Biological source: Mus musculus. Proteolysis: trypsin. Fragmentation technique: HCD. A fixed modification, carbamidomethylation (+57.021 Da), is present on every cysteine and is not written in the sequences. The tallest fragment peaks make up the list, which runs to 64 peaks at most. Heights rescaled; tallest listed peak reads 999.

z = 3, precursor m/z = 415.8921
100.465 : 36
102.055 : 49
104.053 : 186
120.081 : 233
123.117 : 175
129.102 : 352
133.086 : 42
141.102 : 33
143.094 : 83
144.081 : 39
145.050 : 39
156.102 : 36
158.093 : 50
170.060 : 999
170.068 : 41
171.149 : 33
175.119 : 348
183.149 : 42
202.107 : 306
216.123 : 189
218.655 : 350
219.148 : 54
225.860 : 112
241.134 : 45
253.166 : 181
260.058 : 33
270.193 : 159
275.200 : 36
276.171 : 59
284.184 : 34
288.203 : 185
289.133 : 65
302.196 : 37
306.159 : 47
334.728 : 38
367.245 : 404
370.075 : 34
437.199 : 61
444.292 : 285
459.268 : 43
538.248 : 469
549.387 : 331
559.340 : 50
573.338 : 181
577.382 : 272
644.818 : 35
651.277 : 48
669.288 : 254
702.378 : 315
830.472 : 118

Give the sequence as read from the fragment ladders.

The uncharged mass of the precursor at m/z 415.8921 (3+) is 1244.654 Da.

y fragments, read from the C-terminus, starting with one water and one proton (19.018):
y1 175.119: +156.101 = R
y2 306.159: +131.040 = M
y3 437.199: +131.040 = M
y4 538.248: +101.049 = T
y5 669.288: +131.040 = M
Spacing between the final y ion and MH+: 576.37 = a gap, left open

b series, N-terminal residue first, counted from a proton (1.007):
b2 270.193: +269.186 = possibly L/I + R
b3 367.245: +97.052 = P
b5 577.382: +210.137 = possibly L/I + P

The steps fix [269.186 Da]P[210.137 Da]MTMMR, where a mass stands for residues that they leave open.

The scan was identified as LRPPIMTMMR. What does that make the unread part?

269.186 = LR (calculated 269.185)
210.137 = PI (calculated 210.137)
Peptide mass: 1244.656 Da (calculated).

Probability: 0.99
Annotation: 538.248: y4, 367.245: b3, 175.119: y1, 549.387: a5, 577.382: b5, 669.288: y5, 104.053: immonium M, 253.166: b2-17, 270.193: b2, 289.133: y2-17, 437.199: y3, 158.093: y1-17, 651.277: y5-18, 306.159: y2